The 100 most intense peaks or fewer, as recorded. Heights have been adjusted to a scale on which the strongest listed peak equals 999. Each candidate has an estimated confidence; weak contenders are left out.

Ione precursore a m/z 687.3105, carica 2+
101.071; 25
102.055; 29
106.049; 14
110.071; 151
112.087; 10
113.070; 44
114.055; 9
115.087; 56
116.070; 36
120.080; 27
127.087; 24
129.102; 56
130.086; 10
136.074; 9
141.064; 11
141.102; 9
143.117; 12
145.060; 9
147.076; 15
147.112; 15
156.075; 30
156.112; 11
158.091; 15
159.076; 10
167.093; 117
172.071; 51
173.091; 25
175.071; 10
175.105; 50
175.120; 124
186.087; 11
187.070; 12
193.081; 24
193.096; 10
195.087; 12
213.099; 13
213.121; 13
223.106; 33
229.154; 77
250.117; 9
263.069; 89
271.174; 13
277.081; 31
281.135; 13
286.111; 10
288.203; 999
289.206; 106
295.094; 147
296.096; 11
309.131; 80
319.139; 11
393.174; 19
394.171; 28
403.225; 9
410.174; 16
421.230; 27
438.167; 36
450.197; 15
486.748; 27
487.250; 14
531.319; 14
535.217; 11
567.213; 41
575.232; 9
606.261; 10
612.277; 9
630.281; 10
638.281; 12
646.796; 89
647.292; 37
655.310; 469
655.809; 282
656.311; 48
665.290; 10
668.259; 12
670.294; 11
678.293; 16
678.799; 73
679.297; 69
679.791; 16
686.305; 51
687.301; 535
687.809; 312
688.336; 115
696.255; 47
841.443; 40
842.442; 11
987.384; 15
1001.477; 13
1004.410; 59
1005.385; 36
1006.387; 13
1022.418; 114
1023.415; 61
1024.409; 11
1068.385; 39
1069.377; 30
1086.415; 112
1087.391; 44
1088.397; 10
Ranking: {"(cam)-NHEEEM(ox)KDLR": "good, 90%"}
Precursor mass error: +1.7 ppm; Cleavages seen: 9 of 9; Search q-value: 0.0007; Source protein: Keratin, type I cytoskeletal 10 (KRT10, P13645); Residues: 286-295; Measured neutral mass: 1372.606 Da; Order not shown by the fragments: none
Explained peaks: 102.06 = imm. E, 110.07 = imm. H, 112.09 = imm. R-NH3, 158.09 = y1-NH3, 172.07 = b1, 175.12 = y1, 271.17 = y2-NH3, 281.14 = a2, 288.20 = y2, 289.21 = y2 M+1, 309.13 = b2, 403.23 = y3, 410.17 = a3, 438.17 = b3, 531.32 = y4, 567.21 = b4, 655.31 = precursor-CH4SO^2, 655.81 = precursor-CH4SO^2 M+1, 656.31 = precursor-CH4SO^2 M+2, 668.26 = a5, 678.29 = precursor-H2O^2, 678.80 = precursor-NH3^2, 679.30 = precursor-NH3^2 M+1, 696.26 = b5, 1022.42 = b8-CH4SO, 1023.42 = b8-CH4SO M+1, 1068.39 = b8-H2O, 1086.42 = b8

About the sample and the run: Source organism: Homo sapiens. Sample conditions: material: skin stratum corneum (tape strip); clinical group: normal skin. Proteolysis was carried out with trypsin. Spectra were acquired by HCD fragmentation; the instrument was Q Exactive.